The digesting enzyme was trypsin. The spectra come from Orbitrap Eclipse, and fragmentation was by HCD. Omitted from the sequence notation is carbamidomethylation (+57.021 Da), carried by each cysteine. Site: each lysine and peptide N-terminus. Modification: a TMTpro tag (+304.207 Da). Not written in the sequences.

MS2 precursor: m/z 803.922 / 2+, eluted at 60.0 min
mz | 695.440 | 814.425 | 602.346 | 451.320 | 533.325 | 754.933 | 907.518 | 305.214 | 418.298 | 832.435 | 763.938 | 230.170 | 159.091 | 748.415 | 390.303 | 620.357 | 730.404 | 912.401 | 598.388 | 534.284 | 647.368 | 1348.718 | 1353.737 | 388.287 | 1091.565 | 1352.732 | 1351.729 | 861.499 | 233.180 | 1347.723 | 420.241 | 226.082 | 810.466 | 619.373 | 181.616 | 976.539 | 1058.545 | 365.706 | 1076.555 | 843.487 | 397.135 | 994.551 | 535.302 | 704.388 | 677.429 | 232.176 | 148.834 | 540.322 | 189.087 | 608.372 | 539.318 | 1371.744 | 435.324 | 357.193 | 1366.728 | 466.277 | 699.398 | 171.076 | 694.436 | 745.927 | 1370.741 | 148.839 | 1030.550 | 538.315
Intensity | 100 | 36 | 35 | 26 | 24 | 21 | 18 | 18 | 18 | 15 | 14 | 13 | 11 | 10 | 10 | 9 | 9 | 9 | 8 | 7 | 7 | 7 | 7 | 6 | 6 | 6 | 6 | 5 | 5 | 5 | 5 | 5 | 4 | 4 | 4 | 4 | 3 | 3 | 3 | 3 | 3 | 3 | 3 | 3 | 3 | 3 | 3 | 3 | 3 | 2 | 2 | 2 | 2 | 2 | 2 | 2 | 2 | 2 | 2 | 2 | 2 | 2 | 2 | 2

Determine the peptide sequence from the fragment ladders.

With m/z 803.922 and charge 2+, the precursor has a neutral mass of 1605.829 Da.

From a start of water plus a proton (19.018), the y ions read from the C-terminal end:
y1 451.320: +432.302 = K(+304.21)
y2 598.388: +147.068 = F
y3 695.440: +97.052 = P
y4 810.466: +115.026 = D
y5 907.518: +97.052 = P
What remains between the final y ion and the whole peptide (MH+)? 699.32 = a gap, not read here

Take a proton (1.007) as the start and read the b series from the N-terminus:
b1 418.298: +417.291 = L/I with the terminal +304.21
b2 533.325: +115.027 = D
b? 912.401: +379.076 = a gap, not read here
MH+ less water exceeds the last b ion by 676.43, corresponding to a gap, not read here

The complement of y 907.518 lies 167.00 from b 533.325: S(+79.97)

Assigned peptide LDS[Phospho]PDPFK, theoretical mass 1605.830 Da. Note that the steps do not separate L from I.

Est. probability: 99%
Peaks accounted for: 451.320 y1 | 598.388 y2 | 695.440 y3 | 810.466 y4 | 907.518 y5 | 418.298 b1 | 533.325 b2 | 912.401 b5 | 677.429 y3-H2O | 976.539 y6-H3PO4 | 1091.565 y7-H3PO4 | 602.346 b3-H3PO4 | 699.398 b4-H3PO4 | 814.425 b5-H3PO4 | 1058.545 b7-H3PO4 | 390.303 a1 | 754.933 parent-H3PO4²⁺ | 305.214 intact tag